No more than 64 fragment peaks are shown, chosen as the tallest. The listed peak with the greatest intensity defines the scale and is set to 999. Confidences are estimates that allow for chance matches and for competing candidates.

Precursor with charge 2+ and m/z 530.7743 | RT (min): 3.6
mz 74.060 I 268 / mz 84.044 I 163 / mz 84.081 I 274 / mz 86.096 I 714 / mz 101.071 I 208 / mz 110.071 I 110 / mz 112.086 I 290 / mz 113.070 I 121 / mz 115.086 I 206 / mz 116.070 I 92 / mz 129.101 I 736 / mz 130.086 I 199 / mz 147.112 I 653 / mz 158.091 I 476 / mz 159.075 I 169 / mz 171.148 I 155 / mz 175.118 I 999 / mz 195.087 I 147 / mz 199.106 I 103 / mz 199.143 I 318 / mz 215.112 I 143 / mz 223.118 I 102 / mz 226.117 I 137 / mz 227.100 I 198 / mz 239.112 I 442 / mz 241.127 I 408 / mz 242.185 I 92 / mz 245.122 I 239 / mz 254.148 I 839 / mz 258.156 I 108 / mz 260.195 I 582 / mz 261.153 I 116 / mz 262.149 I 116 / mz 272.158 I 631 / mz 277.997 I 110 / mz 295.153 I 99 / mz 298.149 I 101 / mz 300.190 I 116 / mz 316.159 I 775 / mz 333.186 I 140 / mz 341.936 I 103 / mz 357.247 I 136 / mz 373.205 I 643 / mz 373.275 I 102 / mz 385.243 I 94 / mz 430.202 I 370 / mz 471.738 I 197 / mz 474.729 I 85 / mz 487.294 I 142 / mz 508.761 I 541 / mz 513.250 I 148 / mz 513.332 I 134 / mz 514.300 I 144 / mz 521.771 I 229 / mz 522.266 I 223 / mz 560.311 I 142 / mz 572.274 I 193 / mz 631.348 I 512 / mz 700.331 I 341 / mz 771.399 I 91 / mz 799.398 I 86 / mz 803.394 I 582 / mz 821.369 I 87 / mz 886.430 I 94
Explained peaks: 175.12 [y1]; 262.15 [y2]; 560.31 [y5]; 631.35 [y6]; 803.39 [y8]; 258.16 [b2]; 430.20 [b4]; 572.27 [b6]; 700.33 [b7]; 799.40 [b8]; 886.43 [b9]; 158.09 [y1-NH3]; 245.12 [y2-NH3]; 471.74 [y9-NH3 2+]; 241.13 [b2-NH3]; 298.15 [b3-NH3]; 74.06 [a1]; 771.40 [a8]; 521.77 [precursor-H2O 2+]; 522.27 [precursor-NH3 2+]; 84.04 [immonium Q-NH3]; 101.07 [immonium Q]; 112.09 [immonium R-NH3]
Best candidate: TRGDAAQVSR (0.99)
Modified residues: none
Matched intensity: 37%
Bond coverage: 7 of 9
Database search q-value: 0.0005
Protein match: YhdP central domain-containing protein (NITMOv2_3250, A0A0K2GFA7)
Position in protein: 566-575
Protein's organism: Nitrospira moscoviensis
Residues the ladder does not order: T1-R2, G3-D4

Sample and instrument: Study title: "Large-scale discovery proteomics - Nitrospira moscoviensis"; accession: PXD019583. The material is from Nitrospira moscoviensis. Recorded for this sample: run type: fraction series; strain: M-1; genome: NZ_CP011801.1; material: cells; medium: NOB mineral salts medium with nitrite; setting: membrane bioreactor, steady state; extract: soluble protein fraction, high pH reversed-phase fractionated; fraction: high pH fraction 1. The protease used was trypsin. Instrument = Q Exactive.